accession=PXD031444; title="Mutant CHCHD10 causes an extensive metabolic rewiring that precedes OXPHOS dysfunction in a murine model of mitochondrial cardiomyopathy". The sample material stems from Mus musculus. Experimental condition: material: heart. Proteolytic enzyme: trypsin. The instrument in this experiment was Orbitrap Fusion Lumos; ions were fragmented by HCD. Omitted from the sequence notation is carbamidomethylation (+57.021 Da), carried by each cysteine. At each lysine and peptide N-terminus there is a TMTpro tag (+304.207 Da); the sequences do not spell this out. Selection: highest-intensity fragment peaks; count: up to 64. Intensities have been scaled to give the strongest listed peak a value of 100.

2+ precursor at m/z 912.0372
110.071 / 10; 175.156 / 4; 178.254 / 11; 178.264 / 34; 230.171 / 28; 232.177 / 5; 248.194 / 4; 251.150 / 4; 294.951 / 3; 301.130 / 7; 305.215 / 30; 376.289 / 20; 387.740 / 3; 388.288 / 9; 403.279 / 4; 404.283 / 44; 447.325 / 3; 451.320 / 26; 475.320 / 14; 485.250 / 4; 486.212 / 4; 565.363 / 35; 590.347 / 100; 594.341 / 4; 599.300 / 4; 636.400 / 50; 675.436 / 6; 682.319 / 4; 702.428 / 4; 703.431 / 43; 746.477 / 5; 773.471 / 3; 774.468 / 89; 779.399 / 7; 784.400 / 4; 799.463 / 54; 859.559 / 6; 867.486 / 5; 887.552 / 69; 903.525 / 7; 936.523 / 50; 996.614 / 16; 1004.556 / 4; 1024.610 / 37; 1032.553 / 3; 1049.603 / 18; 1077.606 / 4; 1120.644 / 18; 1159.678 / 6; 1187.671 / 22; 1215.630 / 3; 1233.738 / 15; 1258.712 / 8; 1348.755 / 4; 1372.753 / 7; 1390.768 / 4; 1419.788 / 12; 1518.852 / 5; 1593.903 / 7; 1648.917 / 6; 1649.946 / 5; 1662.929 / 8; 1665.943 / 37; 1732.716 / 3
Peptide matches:
  VADIALHYANK (confidence 0.99)
Elemental formula: C71[13C]14H137N17[15N]4O22
Calculated monoisotopic mass: 1822.0598 Da
Share of listed intensity explained: 79%
Backbone bonds with an ion: 10 of 10
Precursor neutral mass: 1822.060 Da
Explained peaks: 110.07 imm. H | 251.15 int LH | 301.13 int HY | 305.22 tag ion | 376.29 a1 | 404.28 b1 | 447.33 a2 | 451.32 y1 | 475.32 b2 | 485.25 int ALHY | 486.21 int HYAN | 565.36 y2 | 590.35 b3 | 594.34 b8^2+ | 636.40 y3 | 675.44 a4 | 703.43 b4 | 746.48 a5 | 774.47 b5 | 799.46 y4 | 859.56 a6 | 887.55 b6 | 903.53 precursor-17^2+ | 936.52 y5 | 996.61 a7 | 1024.61 b7 | 1049.60 y6 | 1120.64 y7 | 1159.68 a8 | 1187.67 b8 | 1233.74 y8 | 1258.71 b9 | 1348.76 y9 | 1372.75 b10 | 1419.79 y10